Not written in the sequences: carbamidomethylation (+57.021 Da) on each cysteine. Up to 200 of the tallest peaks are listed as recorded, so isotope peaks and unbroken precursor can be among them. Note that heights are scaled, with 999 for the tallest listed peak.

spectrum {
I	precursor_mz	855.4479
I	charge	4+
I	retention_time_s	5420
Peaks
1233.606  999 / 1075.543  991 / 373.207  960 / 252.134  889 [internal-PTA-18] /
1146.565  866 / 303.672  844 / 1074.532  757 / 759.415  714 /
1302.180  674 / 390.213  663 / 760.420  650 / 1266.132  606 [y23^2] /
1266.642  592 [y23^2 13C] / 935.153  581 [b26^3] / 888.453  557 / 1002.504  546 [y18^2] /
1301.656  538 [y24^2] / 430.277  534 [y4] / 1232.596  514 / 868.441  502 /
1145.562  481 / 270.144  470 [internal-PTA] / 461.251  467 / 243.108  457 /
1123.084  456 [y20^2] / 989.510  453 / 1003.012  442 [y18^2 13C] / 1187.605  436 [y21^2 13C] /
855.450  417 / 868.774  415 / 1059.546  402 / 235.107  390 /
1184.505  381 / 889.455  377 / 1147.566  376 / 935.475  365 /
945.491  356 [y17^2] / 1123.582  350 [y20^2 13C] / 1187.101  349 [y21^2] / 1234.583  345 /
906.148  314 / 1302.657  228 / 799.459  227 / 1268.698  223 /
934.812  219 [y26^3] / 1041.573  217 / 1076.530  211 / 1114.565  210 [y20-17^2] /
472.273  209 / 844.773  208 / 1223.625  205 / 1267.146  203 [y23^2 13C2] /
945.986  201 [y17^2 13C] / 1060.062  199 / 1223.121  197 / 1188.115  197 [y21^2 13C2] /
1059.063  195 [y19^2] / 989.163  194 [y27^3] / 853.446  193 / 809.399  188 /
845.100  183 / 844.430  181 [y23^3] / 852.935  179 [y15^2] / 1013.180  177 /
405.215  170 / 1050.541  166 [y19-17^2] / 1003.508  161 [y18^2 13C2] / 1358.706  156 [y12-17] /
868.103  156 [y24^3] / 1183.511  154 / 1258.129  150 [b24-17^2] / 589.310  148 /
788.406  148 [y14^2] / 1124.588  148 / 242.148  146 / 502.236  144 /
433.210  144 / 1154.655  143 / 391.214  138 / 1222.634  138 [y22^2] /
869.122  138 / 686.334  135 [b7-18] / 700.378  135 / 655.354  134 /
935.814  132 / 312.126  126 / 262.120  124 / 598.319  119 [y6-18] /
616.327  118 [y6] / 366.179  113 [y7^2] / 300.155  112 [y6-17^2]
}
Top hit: ALPTAYSIASAQQLNGKELSFNNIRDADAAIR (confidence 90%)
Modifications: none
Theoretical neutral mass: 3417.7641 Da
Bonds covered: 15 of 31
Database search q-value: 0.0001
From protein: Bifunctional purine biosynthesis protein PurH (purH, Q8DWK8)
Location: 228-259
Organism: Streptococcus mutans
Looks chimeric with: SFNQSAWEGLQAWGK, 2+, precursor 854.91. Ions: b2 235.107, y3 390.213, y8 888.453, y9 1074.532, y10 1145.562, y11 1232.596

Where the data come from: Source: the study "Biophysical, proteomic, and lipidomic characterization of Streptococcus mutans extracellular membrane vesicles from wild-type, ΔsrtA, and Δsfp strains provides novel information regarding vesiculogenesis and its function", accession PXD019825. Sample from Streptococcus mutans serotype C. Recorded for this sample: material: cytoplasmic membrane; medium: Terleckyj defined medium; genotype: wild type. Cleaved with trypsin. Spectra from Q Exactive HF.